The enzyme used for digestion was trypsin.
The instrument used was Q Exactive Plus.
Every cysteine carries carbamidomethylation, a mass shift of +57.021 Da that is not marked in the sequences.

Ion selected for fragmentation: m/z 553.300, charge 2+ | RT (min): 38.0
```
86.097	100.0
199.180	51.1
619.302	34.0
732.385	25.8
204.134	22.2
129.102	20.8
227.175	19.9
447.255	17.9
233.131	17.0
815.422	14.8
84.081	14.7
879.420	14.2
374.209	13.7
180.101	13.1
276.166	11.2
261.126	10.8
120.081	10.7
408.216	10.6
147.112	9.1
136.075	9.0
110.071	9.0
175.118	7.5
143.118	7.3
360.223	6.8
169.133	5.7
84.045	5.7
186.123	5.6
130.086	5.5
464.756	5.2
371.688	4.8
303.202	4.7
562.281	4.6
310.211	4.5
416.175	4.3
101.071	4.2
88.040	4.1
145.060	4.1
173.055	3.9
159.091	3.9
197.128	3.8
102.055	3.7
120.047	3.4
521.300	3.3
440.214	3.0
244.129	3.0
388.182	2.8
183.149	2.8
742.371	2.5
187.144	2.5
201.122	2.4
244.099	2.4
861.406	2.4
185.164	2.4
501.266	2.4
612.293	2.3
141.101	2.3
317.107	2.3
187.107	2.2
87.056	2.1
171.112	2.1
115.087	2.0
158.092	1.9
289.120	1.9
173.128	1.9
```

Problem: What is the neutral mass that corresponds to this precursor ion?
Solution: M = (m/z − 1.00728) × 2 = 1104.585 Da.

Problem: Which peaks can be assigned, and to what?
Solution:
- 147.11: y1
- 204.13: y2
- 303.20: y3
- 360.22: y4
- 447.26: y5
- 562.28: y6
- 619.30: y7
- 732.39: y8
- 879.42: y9
- 440.21: y9 2+
- 227.18: b2
- 374.21: b3
- 129.10: y1-H2O
- 130.09: y1-NH3
- 186.12: y2-H2O
- 187.11: y2-NH3
- 815.42: y9-CH4SO
- 861.41: y9-H2O
- 408.22: y9-CH4SO 2+
- 310.21: b3-CH4SO
- 199.18: a2
- 521.30: prec-CH4SO 2+
- 143.12: internal IG-CO
- 145.06: internal SG
- 171.11: internal IG
- 173.06: internal GD
- 233.13: internal LM(ox)-CO
- 244.13: internal SGV
- 261.13: internal LM(ox)
- 317.11: internal GDSG
- 84.08: imm(K-NH3)
- 86.10: imm(L/I)
- 88.04: imm(D)

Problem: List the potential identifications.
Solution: LLM(ox)IGDSGVGK (confidence 0.99)

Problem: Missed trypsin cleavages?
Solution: Missed cleavages: none.

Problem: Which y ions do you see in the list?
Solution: y1, y2, y3, y4, y5, y6, y7, y8 and y9.

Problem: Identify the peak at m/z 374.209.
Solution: m/z 374.209 = b3; the first 3 residues (LLM), charge 1+.